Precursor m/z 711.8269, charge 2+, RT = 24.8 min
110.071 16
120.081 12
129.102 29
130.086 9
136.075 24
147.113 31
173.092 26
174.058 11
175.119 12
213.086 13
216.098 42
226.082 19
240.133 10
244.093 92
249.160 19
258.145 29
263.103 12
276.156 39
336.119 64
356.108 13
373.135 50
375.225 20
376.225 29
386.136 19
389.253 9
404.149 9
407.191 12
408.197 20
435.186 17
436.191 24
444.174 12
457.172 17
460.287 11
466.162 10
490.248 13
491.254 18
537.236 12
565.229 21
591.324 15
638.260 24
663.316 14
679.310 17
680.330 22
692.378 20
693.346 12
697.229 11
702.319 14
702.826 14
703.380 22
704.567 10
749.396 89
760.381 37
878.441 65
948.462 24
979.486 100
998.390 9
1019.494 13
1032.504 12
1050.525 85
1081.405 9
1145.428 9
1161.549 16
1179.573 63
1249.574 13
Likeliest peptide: NEEATEGTMATLR
Confidence: 0.90
Modifications: none
Mass error: -4.5 ppm
Intensity explained: 49%
Cleavages seen: 10 of 12
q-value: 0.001
Protein: Obscurin (Obscn, A2AAJ9)
Residues: 4051-4063
Species: Mus musculus
Residues the ladder does not order: N1-E2, T11-L12
Fragment annotation: 979.486 y9 | 244.093 b2 | 749.396 y7 | 1050.525 y10 | 878.441 y8 | 1179.573 y11 | 373.135 b3 | 216.098 a2 | 173.092 AT internal | 692.378 y6 | 226.082 b2-H2O | 1161.549 y11-H2O | 591.324 y5 | 702.826 p-H2O^2 | 356.108 b3-NH3 | 490.248 y9^2 | 175.119 y1 | 1032.504 y10-H2O | 444.174 b4 | 460.287 y4 | 389.253 y3

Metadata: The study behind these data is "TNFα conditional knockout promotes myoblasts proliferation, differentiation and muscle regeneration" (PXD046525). The sample is from Mus musculus. Nuclear/cytoplasmic protein kit extraction, sonication, acetone precipitation, trypsin digestion, DTT/IAA; nanoLC (EASY-nLC 1200, 25 cm C18, 90 min gradient) on Orbitrap Exploris 480 with FAIMS (-45/-65 V), DDA top-25 HCD. Experimental condition: material: primary myoblasts; genotype: floxed control (Tnf flox); time: 2 days differentiation; extract: nuclear protein fraction. The sample was digested using trypsin. MS/MS on Orbitrap Exploris 480, fragmentation by HCD.